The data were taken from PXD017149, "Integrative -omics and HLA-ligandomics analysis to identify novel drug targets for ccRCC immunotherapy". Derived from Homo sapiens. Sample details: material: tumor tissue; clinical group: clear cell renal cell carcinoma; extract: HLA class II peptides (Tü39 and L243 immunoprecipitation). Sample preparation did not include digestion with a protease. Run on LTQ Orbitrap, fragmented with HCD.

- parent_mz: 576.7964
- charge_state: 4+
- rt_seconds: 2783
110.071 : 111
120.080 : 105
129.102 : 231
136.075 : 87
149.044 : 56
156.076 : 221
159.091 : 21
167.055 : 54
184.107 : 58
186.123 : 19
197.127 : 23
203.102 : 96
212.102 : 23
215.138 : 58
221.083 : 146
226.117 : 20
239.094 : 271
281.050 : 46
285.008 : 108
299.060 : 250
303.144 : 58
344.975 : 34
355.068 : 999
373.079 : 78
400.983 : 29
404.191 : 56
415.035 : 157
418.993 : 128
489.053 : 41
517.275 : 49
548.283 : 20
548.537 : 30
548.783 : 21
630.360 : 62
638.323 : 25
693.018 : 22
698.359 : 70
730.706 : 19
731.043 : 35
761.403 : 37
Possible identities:
1) NPPGKKEFMSQGNKMLLTFH - 90%
Modifications: none
Molecular formula: C103H162N28O28S2
Error: +0.4 ppm
Matched intensity: 25%
Source protein: Complement C1r subcomponent (C1R, P00736)
Precursor neutral mass: 2303.156 Da
Order taken from the database: P3-M9, S10-K14
Peak assignments:
110.071,imm. H
120.080,imm. F
156.076,y1
184.107,a2
212.102,b2
303.144,y2
404.191,y3
517.275,y4
548.283,y19^4
548.537,y19^4+i
548.783,y19^4+2i
630.360,y5
638.323,y11^2
698.359,y18^3
730.706,y19^3
731.043,y19^3+i
761.403,y6